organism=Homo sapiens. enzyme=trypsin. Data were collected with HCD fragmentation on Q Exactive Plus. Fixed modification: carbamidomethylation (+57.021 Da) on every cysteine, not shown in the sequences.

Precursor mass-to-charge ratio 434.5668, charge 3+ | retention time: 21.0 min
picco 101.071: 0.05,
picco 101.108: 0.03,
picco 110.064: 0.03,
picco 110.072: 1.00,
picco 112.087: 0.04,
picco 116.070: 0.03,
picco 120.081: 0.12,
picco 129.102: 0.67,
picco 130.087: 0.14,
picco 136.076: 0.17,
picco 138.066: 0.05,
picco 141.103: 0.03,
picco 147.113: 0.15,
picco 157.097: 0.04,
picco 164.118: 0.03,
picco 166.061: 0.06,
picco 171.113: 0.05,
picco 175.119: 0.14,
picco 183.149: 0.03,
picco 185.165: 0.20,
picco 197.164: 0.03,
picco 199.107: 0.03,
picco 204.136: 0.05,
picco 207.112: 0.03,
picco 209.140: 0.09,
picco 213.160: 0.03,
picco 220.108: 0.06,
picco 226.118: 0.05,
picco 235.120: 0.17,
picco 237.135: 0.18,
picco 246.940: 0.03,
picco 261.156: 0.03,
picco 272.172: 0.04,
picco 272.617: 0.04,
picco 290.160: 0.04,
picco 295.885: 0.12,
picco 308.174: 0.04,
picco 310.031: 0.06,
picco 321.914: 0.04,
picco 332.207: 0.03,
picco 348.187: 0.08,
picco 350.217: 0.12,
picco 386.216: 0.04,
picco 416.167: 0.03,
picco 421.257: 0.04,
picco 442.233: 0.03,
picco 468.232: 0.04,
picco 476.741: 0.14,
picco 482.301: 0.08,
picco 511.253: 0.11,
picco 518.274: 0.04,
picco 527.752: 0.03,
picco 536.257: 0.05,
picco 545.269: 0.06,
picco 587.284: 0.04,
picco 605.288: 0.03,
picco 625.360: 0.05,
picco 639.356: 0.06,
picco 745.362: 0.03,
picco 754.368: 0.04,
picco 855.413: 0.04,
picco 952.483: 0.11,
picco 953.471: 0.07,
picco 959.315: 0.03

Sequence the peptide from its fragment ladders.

The neutral mass calculated from the precursor m/z 434.5668 and charge 3+ is 1300.679 Da.

Starting from water plus a proton (19.018), the y series reads from the C-terminus:
y1 147.113: +128.095 = K
y2 261.156: +114.043 = N
y3 348.187: +87.031 = S
y4 511.253: +163.066 = Y
y5 639.356: +128.103 = K
y6 754.368: +115.012 = D
y7 855.413: +101.045 = T
y8 952.483: +97.070 = P
End of the y ladder to MH+: 349.20 = an unresolved gap

b series from the N-terminal end, starting value H+ (1.007):
b2 213.160: +212.153 = maybe L/I + V; order not shown
b3 350.217: +137.057 = H

Reading, N- to C-terminus: [212.153]HPTDKYSNK (unresolved stretches are given as masses).

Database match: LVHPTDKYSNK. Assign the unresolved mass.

- LV: calculated 212.152, observed 212.153
Its calculated mass is 1300.678 Da, and the precursor gives 1300.679.

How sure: very strong
Identified fragments: 101.108 (Imm-K), 110.072 (Imm-H), 129.102 (y1-H2O), 130.087 (y1-NH3), 136.076 (Imm-Y), 147.113 (y1), 171.113 (PT-CO internal), 185.165 (a2), 199.107 (PT internal), 209.140 (VH-CO internal), 213.160 (b2), 235.120 (HP internal), 237.135 (VH internal), 261.156 (y2), 332.207 (b3-H2O), 348.187 (y3), 350.217 (b3), 468.232 (y8-NH3^2), 476.741 (y8^2), 511.253 (y4), 536.257 (y9-H2O^2), 545.269 (y9^2), 605.288 (PTDKY internal), 639.356 (y5), 754.368 (y6), 855.413 (y7), 952.483 (y8)